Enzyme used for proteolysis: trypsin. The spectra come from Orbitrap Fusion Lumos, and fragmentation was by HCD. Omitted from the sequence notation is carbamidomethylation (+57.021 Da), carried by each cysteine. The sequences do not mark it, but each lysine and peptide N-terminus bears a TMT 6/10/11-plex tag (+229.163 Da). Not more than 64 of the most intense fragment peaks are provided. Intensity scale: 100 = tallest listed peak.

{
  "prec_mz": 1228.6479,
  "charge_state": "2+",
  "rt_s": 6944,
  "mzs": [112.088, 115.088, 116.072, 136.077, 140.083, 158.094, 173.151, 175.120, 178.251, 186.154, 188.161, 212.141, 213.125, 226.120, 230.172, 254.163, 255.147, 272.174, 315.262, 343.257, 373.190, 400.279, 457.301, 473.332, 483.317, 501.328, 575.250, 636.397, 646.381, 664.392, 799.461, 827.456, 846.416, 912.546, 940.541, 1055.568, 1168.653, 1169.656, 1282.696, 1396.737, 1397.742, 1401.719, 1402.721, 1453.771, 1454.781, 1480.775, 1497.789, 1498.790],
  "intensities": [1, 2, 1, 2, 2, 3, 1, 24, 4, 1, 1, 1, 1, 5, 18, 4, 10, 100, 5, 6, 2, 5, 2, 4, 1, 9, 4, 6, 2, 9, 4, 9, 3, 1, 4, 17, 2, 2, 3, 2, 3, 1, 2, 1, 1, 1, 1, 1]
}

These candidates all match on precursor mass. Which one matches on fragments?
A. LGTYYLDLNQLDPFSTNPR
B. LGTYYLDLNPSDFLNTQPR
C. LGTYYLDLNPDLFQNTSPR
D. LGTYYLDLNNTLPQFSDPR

The answer is D, LGTYYLDLNNTLPQFSDPR. Tally of matched b and y ions: 12 for A, 12 for B, 12 for C and 15 for D.

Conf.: almost certain
Fragment annotation:
y2 272.174
y1 175.120
tag ion 230.172
b7 1055.568
y2-NH3 255.147
b3 501.328
b4 664.392
b5 827.456
b1 343.257
a4 636.397
internal PQ 226.120
a1 315.262
b2 400.279
a5 799.461
internal PQFSD 575.250
b6 940.541
a3 473.332
y2-H2O 254.163
y1-NH3 158.094
b10 13C 1397.742
y7 846.416
b9 1282.696
b8 13C 1169.656
b8 1168.653
b10 1396.737
y12 13C 1402.721
internal PQF 373.190
imm Y 136.077
b4-H2O 646.381
y12 1401.719
b11-NH3 1480.775
b11 13C 1498.790
b3-H2O 483.317
a6 912.546
imm R-NH3 112.088
b11 1497.789